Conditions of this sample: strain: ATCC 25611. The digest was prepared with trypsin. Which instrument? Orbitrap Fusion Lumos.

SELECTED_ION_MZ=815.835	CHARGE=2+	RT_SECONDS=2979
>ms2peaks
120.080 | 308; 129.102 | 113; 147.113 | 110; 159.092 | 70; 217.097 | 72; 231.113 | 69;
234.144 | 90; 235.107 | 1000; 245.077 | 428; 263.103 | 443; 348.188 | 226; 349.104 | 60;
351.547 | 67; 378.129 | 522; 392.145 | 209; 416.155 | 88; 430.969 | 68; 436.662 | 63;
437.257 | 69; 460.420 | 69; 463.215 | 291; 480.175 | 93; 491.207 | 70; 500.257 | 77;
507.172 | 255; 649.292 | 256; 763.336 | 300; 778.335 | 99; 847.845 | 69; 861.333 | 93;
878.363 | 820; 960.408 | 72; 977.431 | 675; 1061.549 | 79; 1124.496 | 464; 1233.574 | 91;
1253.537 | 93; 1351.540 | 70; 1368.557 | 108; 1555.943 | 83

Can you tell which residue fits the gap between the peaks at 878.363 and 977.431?
The gap comes to 99.068. The residue that fits is valine (V), residue mass 99.068.

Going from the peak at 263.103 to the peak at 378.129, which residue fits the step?
Delta = 115.026; match: aspartate (D) (residue mass 115.027).

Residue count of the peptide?
Peptide length = 13 residues.

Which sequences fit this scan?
{"DFDEFVDNWDNSK": "confident, 99%"}

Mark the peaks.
[(235.107, "a2"), (878.363, "y7"), (977.431, "y8"), (378.129, "b3"), (1124.496, "y9"), (263.103, "b2"), (245.077, "int DE"), (120.080, "Imm-F"), (763.336, "y6"), (463.215, "y4"), (649.292, "y5"), (507.172, "b4"), (348.188, "y3"), (392.145, "int FDE"), (129.102, "y1-H2O"), (147.113, "y1"), (1368.557, "y11"), (1253.537, "y10"), (861.333, "y7-NH3"), (234.144, "y2"), (416.155, "int DNW"), (960.408, "y8-NH3"), (159.092, "Imm-W"), (1351.540, "y11-NH3")]

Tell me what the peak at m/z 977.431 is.
m/z 977.431 corresponds to y8, i.e. the last 8 residues (VDNWDNSK), charge 1+.

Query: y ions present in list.
y1, y2, y3, y4, y5, y6, y7, y8, y9, y10 and y11.

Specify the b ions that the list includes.
b2, b3 and b4.

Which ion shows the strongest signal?
m/z 235.107 is a2: the first 2 residues (DF), charge 1+, minus CO.